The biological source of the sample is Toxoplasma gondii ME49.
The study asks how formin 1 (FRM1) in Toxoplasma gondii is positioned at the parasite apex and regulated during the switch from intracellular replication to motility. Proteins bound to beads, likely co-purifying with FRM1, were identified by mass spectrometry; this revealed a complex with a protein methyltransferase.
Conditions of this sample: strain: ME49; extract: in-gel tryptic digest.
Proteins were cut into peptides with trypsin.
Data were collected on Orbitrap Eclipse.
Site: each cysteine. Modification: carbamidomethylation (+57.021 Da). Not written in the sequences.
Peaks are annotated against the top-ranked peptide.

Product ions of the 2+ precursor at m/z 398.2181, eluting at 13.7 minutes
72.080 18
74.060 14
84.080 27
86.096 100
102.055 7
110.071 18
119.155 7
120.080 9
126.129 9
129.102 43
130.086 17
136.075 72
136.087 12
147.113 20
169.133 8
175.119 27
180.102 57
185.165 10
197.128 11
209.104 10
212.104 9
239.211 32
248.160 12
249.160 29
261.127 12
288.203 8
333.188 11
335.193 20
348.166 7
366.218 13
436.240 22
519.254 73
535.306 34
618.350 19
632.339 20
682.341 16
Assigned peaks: 72.080 (imm. V) | 74.060 (imm. T) | 84.080 (imm. K-NH3) | 86.096 (imm. L/I) | 129.102 (y1-H2O) | 130.086 (y1-NH3) | 147.113 (y1) | 197.128 (b2-CH4SO) | 248.160 (y2) | 261.127 (b2) | 335.193 (y3) | 366.218 (parent-CH4SO++) | 436.240 (y4) | 535.306 (y5) | 682.341 (y6)
Assignment: LM(+15.99)VTSTK 99%
Molecular formula: C33H62N8O12S; Explained intensity: 45%; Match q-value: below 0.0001; From protein: SAG-related sequence SRS44 (SRS44, S8EZL1); Residues: 1872-1878; Protein's organism: Toxoplasma gondii; Order not shown by the fragments: none